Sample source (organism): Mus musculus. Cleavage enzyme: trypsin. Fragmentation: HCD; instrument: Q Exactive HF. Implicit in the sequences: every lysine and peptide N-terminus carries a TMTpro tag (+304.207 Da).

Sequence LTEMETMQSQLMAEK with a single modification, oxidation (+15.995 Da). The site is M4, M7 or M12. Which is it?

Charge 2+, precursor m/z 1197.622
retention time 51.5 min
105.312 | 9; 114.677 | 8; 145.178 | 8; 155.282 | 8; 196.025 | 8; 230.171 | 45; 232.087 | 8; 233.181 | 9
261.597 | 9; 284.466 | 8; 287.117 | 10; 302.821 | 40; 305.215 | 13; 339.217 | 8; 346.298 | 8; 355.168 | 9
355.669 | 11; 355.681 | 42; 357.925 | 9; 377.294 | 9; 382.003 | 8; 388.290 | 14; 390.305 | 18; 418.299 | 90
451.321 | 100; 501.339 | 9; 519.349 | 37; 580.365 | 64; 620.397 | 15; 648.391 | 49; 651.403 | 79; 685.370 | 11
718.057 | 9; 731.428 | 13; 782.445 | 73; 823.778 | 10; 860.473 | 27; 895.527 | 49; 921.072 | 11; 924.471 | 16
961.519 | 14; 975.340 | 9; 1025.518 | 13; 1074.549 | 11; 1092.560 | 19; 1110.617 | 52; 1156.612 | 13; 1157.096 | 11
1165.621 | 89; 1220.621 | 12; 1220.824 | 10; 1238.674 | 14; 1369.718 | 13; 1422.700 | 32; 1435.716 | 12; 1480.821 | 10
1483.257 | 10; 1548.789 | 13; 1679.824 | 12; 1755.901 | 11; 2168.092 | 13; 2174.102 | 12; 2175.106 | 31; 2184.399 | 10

The site is M4: LTEM[Oxidation]ETMQSQLMAEK. Take b5 at 924.471, b6 at 1025.518 and y9 at 1369.718: this evidence fits M4 and not M7. The signal assigned to y4 at 782.445, y5 at 895.527 and y7 at 1110.617 is compatible with M4 and not with M12.

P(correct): 0.99
What each peak is: [(305.22, "tag ion"), (390.31, "a1"), (418.30, "b1"), (451.32, "y1"), (501.34, "b2-18"), (519.35, "b2"), (580.37, "y2"), (620.40, "a3"), (648.39, "b3"), (651.40, "y3"), (731.43, "b4-64"), (782.45, "y4"), (860.47, "b5-64"), (895.53, "y5"), (924.47, "b5"), (961.52, "b6-64"), (1025.52, "b6"), (1092.56, "b7-64"), (1110.62, "y7"), (1165.62, "precursor-64^2"), (1220.62, "b8-64"), (1238.67, "y8"), (1369.72, "y9"), (1435.72, "b10-64"), (1548.79, "b11-64")]